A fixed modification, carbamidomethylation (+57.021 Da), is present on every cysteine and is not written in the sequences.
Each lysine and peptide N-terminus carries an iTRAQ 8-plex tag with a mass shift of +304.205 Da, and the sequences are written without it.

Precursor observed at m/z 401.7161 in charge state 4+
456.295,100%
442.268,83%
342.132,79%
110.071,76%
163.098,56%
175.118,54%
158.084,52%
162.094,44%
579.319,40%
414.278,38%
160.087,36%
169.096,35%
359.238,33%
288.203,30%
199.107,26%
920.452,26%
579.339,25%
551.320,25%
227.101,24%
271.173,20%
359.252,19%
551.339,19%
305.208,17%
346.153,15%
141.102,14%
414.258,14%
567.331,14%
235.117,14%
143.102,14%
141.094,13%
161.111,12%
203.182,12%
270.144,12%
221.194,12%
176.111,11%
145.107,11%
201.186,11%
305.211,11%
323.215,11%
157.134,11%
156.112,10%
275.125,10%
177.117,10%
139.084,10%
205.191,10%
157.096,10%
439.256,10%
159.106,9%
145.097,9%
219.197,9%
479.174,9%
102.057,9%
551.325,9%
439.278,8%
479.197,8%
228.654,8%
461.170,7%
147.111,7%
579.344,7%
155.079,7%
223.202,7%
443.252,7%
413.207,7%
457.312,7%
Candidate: HHPEDVEPALR
Confidence: firm
PTMs: only the fixed ones; Chemical formula: C63[13C]7H110N21[15N]O21; Error: -4.2 ppm; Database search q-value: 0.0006; Protein: Aldo-keto reductase family 1 member A1 (AKR1A1, A0ABI8A098); Residues: 92-102; Order not fixed by the main ion series: P3-D5, V6-E7
What each peak is:
m/z 456.30: y(4)
m/z 442.27: b(1)
m/z 342.13: int(PED)
m/z 110.07: H immonium
m/z 175.12: y(1)
m/z 414.28: a(1)
m/z 359.24: y(3)
m/z 288.20: y(2)
m/z 920.45: b(5)
m/z 579.34: b(2)
m/z 271.17: y(2)-NH3
m/z 551.34: a(2)
m/z 567.33: y(5)-H2O
m/z 305.21: whole tag
m/z 228.65: y(4)^2+

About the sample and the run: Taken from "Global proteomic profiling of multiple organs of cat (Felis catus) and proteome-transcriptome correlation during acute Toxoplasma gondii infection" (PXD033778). The sample derives from Felis catus. Digestion was done with trypsin. Spectra from TripleTOF 5600.